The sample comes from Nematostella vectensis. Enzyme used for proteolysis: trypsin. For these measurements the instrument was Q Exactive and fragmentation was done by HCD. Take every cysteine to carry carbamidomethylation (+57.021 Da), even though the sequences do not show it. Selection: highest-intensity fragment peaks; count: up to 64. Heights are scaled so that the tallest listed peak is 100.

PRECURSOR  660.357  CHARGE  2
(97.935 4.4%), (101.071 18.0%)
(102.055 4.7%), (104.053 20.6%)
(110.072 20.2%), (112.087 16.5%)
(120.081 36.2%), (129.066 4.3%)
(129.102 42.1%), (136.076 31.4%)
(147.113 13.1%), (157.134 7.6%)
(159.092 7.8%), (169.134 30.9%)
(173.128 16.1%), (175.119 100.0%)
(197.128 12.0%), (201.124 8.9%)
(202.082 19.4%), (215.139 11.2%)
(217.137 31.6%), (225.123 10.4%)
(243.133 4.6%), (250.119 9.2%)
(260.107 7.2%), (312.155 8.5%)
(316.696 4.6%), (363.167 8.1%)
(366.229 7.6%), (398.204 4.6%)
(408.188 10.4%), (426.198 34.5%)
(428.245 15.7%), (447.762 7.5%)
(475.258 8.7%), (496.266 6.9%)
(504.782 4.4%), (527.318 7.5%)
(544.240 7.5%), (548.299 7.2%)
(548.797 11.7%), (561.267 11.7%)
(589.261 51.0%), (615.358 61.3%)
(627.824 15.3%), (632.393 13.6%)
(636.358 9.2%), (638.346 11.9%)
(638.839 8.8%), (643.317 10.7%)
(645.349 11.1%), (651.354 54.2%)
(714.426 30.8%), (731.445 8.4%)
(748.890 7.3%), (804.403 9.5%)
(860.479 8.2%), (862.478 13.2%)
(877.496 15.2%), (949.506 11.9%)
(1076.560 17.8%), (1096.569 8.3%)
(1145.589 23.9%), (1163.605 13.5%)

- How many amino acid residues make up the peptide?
  Number of residues: 11.

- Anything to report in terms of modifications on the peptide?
  Yes. Modification list: cyclisation to pyroglutamate on the N-terminus.

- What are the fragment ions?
  175.119 y1, 615.358 y5-NH3, 651.354 prec-H2O++, 589.261 b5, 426.198 b4, 136.076 immonium Y, 714.426 y6-NH3, 1145.589 b10, 202.082 internal SN, 101.071 immonium Q, 112.087 immonium R-NH3, 173.128 internal LS-CO, 877.496 y7-NH3, 197.128 a2, 561.267 a5, 215.139 internal TL, 225.123 b2, 408.188 b4-H2O, 201.124 internal LS, 312.155 b3, 731.445 y6, 366.229 y6++, 447.762 y7++, 548.299 y9++, 496.266 y8-NH3++, 316.696 y5++, 398.204 a4, 504.782 y8++

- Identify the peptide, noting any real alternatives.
  (pyro)-QLSNYVSTLRR [99%]

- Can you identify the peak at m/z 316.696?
  m/z 316.696 corresponds to y5++, i.e. the last 5 residues (STLRR), charge 2+.

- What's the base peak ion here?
  m/z 175.119 corresponds to y1, i.e. the last residue (R), charge 1+.

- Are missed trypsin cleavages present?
  1 (after R10).

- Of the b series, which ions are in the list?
  b2, b3, b4, b5 and b10.